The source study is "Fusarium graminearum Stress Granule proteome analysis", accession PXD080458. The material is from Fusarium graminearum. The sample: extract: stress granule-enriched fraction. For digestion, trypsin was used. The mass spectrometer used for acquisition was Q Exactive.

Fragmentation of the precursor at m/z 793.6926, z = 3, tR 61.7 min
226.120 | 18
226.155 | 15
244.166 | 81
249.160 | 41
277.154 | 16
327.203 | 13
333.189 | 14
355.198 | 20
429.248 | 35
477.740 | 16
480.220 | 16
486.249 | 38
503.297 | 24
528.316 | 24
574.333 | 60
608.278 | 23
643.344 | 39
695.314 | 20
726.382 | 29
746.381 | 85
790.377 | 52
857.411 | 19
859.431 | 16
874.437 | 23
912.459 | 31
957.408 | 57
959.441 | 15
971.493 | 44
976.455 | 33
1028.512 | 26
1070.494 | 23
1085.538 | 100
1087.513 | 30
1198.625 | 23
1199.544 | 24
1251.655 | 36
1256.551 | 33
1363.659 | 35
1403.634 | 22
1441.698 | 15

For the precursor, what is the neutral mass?
The expression (m/z − 1.00728) × 3 evaluates to 2378.056 Da.

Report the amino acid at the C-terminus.
That is lysine (K).

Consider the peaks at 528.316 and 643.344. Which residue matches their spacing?
That is a gap of 115.028, so it matches aspartate (D) (residue mass 115.027).

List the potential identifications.
DNQLHSFDLEGFWM[Oxidation]DVGQPK, near certain

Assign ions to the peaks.
- 244.166: y2
- 957.408: b8
- 790.377: y7
- 643.344: y6
- 429.248: y4
- 976.455: y8
- 1256.551: b11
- 912.459: y8-CH4SO
- 726.382: y7-CH4SO
- 528.316: y5
- 1199.544: b10
- 608.278: b5
- 1070.494: b9
- 1403.634: b12
- 355.198: y3-NH3
- 695.314: b6
- 226.120: int. QP
- 480.220: y8-NH3++
- 959.441: y8-NH3
- 226.155: y2-H2O
Probably co-isolated: YLSDETIYHIQPSGLFIIGGPQGDAGLTGR [z=4] - b2 277.154, y3 333.189, y5 503.297, y6 574.333, y8 746.381, y9 874.437, y10 971.493, y11 1028.512, y12 1085.538, y13 1198.625, b11 1363.659